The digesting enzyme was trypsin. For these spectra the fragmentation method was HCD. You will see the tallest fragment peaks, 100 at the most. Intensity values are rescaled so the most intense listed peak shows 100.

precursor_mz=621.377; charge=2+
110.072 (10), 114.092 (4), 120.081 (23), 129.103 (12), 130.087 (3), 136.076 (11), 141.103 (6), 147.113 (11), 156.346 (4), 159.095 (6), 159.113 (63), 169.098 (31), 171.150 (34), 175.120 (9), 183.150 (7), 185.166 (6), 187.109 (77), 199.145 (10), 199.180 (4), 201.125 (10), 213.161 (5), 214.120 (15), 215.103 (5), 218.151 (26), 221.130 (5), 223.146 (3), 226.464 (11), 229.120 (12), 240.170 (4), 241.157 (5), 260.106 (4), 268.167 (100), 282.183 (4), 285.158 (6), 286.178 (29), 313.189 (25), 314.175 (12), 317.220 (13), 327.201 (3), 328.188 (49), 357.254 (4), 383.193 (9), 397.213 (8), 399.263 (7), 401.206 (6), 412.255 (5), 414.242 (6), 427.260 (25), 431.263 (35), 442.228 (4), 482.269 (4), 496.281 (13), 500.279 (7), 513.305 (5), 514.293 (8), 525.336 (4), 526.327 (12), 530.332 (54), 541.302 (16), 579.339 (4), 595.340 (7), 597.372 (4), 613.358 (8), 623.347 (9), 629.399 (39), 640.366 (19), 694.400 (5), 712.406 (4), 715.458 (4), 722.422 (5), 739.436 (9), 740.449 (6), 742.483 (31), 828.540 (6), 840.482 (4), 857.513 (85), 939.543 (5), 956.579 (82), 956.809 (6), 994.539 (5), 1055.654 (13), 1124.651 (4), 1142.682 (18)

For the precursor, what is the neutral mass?
From (m/z − 1.00728) × 2 we get 1240.739 Da.

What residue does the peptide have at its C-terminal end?
The residue is lysine (K).

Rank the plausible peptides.
1) VSVVDLVVNVAK	0.99

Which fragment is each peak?
| m/z | ion |
|---|---|
| 129.10 | y1-H2O |
| 130.09 | y1-NH3 |
| 147.11 | y1 |
| 159.11 | a2 |
| 169.10 | b2-H2O |
| 171.15 | internal VV-CO |
| 185.17 | internal LV-CO |
| 187.11 | b2 |
| 199.15 | internal VV |
| 201.13 | y2-NH3 |
| 213.16 | internal LV |
| 214.12 | internal VN |
| 215.10 | internal VD |
| 218.15 | y2 |
| 229.12 | internal DL |
| 268.17 | b3-H2O |
| 285.16 | internal NVA |
| 286.18 | b3 |
| 313.19 | internal VVN |
| 314.18 | internal VVD |
| 317.22 | y3 |
| 328.19 | internal VDL |
| 401.21 | internal SVVD |
| 412.26 | internal VVNV |
| 427.26 | internal VVDL |
| 431.26 | y4 |
| 482.27 | b5-H2O |
| 500.28 | b5 |
| 513.31 | y5-NH3 |
| 530.33 | y5 |
| 613.36 | b6 |
| 629.40 | y6 |
| 742.48 | y7 |
| 840.48 | y8-NH3 |
| 857.51 | y8 |
| 956.58 | y9 |
| 1055.65 | y10 |
| 1142.68 | y11 |

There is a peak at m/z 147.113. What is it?
Ion y1 is the peak at m/z 147.113: the last residue (K), charge 1+.

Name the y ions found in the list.
y1, y2, y3, y4, y5, y6, y7, y8, y9, y10 and y11.

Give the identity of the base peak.
The peak at m/z 268.167 belongs to b3-H2O, i.e. the first 3 residues (VSV), charge 1+ after loss of water.

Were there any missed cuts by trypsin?
Missed sites: 0.